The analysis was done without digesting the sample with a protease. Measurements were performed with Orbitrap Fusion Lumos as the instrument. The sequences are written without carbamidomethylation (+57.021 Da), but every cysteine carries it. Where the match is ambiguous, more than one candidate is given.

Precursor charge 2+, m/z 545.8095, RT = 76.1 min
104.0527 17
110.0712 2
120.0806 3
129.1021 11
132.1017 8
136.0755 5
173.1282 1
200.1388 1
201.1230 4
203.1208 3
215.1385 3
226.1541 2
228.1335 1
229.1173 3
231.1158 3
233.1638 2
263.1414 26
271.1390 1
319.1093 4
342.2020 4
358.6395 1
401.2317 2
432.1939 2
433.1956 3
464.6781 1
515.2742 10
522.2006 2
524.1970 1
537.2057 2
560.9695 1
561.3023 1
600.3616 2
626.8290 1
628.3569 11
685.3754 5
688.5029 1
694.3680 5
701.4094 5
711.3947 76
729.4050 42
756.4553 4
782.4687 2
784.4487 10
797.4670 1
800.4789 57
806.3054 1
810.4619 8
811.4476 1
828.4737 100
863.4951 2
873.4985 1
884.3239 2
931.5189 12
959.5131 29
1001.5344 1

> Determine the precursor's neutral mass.
Take the m/z, subtract 1.00728, multiply what remains by 2, and you get 1089.604 Da.

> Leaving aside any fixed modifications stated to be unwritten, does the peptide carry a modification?
Modifications to report: none.

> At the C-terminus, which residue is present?
Leucine or isoleucine (L/I)

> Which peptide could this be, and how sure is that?
RIMNLTVML (almost certain, 99%)

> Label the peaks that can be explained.
828.4737 -> b7, 711.3947 -> b6-H2O, 800.4789 -> a7, 729.4050 -> b6, 959.5131 -> b8, 263.1414 -> y2, 104.0527 -> immonium M, 931.5189 -> a8, 628.3569 -> b5, 515.2742 -> b4, 810.4619 -> b7-H2O, 132.1017 -> y1, 701.4094 -> a6, 201.1230 -> internal TV, 203.1208 -> internal VM-CO, 231.1158 -> internal VM, 215.1385 -> internal LT, 600.3616 -> a5, 401.2317 -> b3, 173.1282 -> internal TV-CO, 200.1388 -> internal NL-CO, 228.1335 -> internal NL, 811.4476 -> b7-NH3